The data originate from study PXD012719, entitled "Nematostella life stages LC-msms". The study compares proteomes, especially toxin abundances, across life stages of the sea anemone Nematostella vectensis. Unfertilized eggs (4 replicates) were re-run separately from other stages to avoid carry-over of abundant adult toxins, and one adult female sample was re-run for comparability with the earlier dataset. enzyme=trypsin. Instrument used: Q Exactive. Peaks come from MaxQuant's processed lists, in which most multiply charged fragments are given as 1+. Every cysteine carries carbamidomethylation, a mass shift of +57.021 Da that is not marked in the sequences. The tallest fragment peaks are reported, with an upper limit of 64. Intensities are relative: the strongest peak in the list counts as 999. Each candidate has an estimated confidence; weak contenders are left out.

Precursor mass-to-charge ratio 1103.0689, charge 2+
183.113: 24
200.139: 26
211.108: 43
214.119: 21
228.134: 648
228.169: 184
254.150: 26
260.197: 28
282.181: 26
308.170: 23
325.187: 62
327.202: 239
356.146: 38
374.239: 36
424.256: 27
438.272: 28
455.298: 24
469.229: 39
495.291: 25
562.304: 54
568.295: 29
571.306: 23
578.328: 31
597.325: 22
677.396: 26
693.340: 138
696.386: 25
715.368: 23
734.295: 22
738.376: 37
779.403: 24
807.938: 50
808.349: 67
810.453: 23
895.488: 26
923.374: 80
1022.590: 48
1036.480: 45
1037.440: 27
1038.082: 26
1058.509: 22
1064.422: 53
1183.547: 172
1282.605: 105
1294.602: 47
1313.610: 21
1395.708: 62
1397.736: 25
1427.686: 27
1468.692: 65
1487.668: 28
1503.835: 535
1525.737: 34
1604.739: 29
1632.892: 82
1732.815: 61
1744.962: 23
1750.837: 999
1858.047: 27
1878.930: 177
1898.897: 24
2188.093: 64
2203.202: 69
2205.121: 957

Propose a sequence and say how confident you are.
LNVKPEEIVFLDDMGMNLK (99%)

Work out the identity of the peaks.
a2: 200.139
b2-NH3: 211.108
int NV: 214.119
b2: 228.134
int VK: 228.169
y2: 260.197
b3: 327.202
int PEE: 356.146
y3: 374.239
b4-NH3: 438.272
b4: 455.298
int PEEI: 469.229
y5: 562.304
int PEEIV: 568.295
y6: 693.340
int PEEIVF: 715.368
b9: 1022.590
y9: 1036.480
y10: 1183.547
y11: 1282.605
y12: 1395.708
y15-H2O: 1732.815
y15: 1750.837
y16: 1878.930
parent: 2205.121

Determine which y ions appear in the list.
y2, y3, y5, y6, y9, y10, y11, y12, y15 and y16.

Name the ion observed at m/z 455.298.
The signal at m/z 455.298 is annotated b4: the first 4 residues (LNVK), charge 1+.

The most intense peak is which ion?
The ion observed at m/z 1750.837 is y15. It represents the last 15 residues (PEEIVFLDDMGMNLK), charge 1+.